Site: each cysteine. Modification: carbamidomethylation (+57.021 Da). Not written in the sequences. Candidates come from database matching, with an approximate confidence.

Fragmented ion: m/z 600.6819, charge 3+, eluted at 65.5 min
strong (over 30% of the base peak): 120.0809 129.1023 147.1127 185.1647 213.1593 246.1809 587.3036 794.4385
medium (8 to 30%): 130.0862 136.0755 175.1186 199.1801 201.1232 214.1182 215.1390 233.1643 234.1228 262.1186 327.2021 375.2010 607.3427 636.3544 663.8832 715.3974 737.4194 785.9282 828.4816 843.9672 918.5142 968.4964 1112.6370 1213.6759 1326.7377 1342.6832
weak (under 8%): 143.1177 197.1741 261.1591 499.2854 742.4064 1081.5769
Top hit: IVNFLTGNLLKPEDVK
Estimated probability: 99%
Modified residues: none
Molecular formula: C83H138N20O24
Theoretical neutral mass: 1799.0193 Da
Intensity explained: 84%
Bonds covered: 11 of 15
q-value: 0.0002
Residues the ladder does not order: G7-L9, P12-D14
What each peak is: 185.1647 is a2 | 120.0809 is imm. F | 129.1023 is y1-18 | 587.3036 is y5 | 246.1809 is y2 | 213.1593 is b2 | 147.1127 is y1 | 794.4385 is y14(2+) | 663.8832 is y12(2+) | 234.1228 is internal NF-28 | 1213.6759 is y11 | 262.1186 is internal NF | 607.3427 is y11(2+) | 715.3974 is y6 | 375.2010 is internal NFL | 828.4816 is y7 | 1112.6370 is y10 | 327.2021 is b3 | 737.4194 is y13(2+) | 130.0862 is y1-17 | 233.1643 is internal FL-28 | 843.9672 is y15(2+) | 215.1390 is internal LT | 785.9282 is y14-17(2+) | 214.1182 is internal VN | 261.1591 is internal FL

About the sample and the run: Digestion protease: trypsin. The method of fragmentation was HCD.